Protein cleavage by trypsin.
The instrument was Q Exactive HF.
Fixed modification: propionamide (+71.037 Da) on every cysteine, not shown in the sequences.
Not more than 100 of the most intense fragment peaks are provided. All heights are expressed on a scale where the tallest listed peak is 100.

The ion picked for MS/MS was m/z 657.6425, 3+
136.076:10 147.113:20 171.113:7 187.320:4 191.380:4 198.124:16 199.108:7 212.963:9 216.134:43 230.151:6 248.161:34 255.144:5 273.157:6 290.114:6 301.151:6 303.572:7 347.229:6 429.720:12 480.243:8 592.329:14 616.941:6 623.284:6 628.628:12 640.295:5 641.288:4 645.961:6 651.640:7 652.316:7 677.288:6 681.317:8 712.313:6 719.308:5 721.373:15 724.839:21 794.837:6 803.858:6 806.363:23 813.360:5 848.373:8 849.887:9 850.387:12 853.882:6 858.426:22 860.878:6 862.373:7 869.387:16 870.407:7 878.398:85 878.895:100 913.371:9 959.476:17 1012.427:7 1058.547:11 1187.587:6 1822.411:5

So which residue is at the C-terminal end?
Lysine, symbol K.

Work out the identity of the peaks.
136.08 imm. Y | 147.11 y1 | 198.12 b2-H2O | 199.11 b2-NH3 | 216.13 b2 | 230.15 y2-H2O | 248.16 y2 | 255.14 b3-H2O | 273.16 b3 | 347.23 y3 | 429.72 y8^2 | 480.24 y9^2 | 592.33 y6 | 628.63 y17^3 | 651.64 precursor-H2O^3 | 681.32 y12^2 | 721.37 y7 | 724.84 y13^2 | 806.36 y14^2 | 849.89 y15^2 | 850.39 y15^2 M+1 | 853.88 b16-NH3^2 | 858.43 y8 | 862.37 b16^2 | 869.39 y16-H2O^2 | 878.40 y16^2 | 878.90 y16^2 M+1 | 913.37 b8 | 959.48 y9 | 1012.43 b9 | 1058.55 y10 | 1187.59 y11

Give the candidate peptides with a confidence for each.
SKGSYSCEVTHEGSTVTK, probability 0.99